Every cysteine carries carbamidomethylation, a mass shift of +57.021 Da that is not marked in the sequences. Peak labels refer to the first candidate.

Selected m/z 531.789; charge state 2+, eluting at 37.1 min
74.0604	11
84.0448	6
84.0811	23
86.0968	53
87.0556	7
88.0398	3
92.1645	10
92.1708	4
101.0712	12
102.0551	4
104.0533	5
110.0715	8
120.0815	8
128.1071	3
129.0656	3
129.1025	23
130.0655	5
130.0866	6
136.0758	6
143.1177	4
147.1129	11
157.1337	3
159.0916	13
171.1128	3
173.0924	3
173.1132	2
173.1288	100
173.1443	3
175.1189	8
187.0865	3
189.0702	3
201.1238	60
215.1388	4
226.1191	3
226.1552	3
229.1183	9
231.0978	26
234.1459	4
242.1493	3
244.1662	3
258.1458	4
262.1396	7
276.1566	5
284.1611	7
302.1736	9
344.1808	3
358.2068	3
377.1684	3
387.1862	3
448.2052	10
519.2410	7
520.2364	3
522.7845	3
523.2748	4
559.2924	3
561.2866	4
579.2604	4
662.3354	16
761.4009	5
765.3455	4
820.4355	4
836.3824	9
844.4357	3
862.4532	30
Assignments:
mz,ion
173.1288,a2
201.1238,b2
86.0968,imm. L/I
862.4532,y8
84.0811,imm. K-NH3
129.1025,y1-H2O
662.3354,y6
147.1129,y1
74.0604,a1
448.2052,y4
302.1736,b3
284.1611,b3-H2O
130.0866,y1-NH3
84.0448,imm. E-H2O
761.4009,y7
276.1566,y2
561.2866,y5
258.1458,y2-H2O
143.1177,LG-CO internal
215.1388,TL internal
102.0551,imm. E
523.2748,precursor-NH3++
171.1128,LG internal
387.1862,TLGD internal
88.0398,imm. D
522.7845,precursor-H2O++
844.4357,y8-H2O
Top candidate: TVTVTLGDEK - 99%
Mods: none
Elemental formula: C45H79N11O18
Bonds covered: 7 of 9
From protein: Ryanodine receptor 2 (Ryr2, E9Q401)
Protein positions: 1464-1473
Neutral mass: 1061.563 Da

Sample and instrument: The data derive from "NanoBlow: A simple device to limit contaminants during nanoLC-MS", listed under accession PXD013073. The sample material stems from Mus musculus. Whole mouse brain lysed in SDC, reduced/alkylated, trypsin digested, HLB-SPE cleanup; Easy-nLC 1000 with 7 cm C18-AQ column, 12 or 120 min gradients, Q Exactive positive mode, top-15 DDA HCD. Sample details: material: brain tryptic digest; dose: 100 ng peptide injected. Protease for the digest: trypsin. Instrument = Q Exactive; fragmentation = HCD.